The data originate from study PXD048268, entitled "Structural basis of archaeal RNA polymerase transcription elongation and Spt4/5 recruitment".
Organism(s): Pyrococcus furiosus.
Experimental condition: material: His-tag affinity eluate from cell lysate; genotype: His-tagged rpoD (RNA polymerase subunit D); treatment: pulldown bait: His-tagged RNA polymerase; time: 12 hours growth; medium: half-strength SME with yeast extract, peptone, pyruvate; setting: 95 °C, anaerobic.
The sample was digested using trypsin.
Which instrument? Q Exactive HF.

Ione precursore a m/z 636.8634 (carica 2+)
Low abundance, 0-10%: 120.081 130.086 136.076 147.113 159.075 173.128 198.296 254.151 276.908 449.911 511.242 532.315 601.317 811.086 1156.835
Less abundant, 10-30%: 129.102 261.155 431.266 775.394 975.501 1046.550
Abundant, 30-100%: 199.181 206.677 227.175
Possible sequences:
1) LLASINETAVNK, confident
Mods: none | Molecular formula: C55H97N15O19 | Calculated monoisotopic mass: 1271.7085 Da | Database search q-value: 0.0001 | Order taken from the database: S4-I5, N6-E7, A9-V10
Fragment annotation: 199.181 [a2], 227.175 [b2], 129.102 [y1-H2O], 261.155 [y2], 775.394 [y7], 1046.550 [y10], 975.501 [y9], 431.266 [y4], 532.315 [y5], 130.086 [y1-NH3], 159.075 [int AS], 147.113 [y1]